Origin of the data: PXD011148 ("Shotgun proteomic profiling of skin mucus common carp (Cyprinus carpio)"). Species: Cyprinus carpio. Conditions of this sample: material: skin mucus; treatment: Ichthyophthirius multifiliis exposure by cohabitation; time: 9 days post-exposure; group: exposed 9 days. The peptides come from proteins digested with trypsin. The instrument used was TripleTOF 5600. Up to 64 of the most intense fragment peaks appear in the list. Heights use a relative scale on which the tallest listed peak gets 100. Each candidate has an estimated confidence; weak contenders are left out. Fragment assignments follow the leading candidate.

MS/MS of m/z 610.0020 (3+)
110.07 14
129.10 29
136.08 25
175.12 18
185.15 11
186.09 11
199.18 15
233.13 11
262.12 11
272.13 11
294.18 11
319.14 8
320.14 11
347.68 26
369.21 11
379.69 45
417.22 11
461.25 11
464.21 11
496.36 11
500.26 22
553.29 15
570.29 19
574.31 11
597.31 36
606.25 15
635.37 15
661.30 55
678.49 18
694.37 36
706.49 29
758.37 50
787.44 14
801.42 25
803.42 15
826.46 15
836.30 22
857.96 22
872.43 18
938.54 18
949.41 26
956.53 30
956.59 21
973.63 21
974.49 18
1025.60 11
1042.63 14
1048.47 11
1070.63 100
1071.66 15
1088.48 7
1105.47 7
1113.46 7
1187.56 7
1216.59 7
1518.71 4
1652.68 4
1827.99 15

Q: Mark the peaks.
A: y1+ +R at 175.12, y4+ +NGA at 417.22, y6+ +PM[Oxidation] at 661.30, y7+ +P at 758.37, y7++ at 379.69, y14++ at 801.42, y15++ +L at 857.96, b4+ at 496.36, b6+ +PI at 706.49, b8+ +YS at 956.59, b9+ +N at 1070.63, y5-CH4SO+ at 500.26, y6-CH4SO+ at 597.31, y7-CH4SO++ at 347.68, y10-NH3+ at 1105.47, a2+ at 199.18, prec+ at 1827.99, imm. Y at 136.08

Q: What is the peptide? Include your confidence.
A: ILIRPIYSNPPM[Oxidation]NGAR [0.99]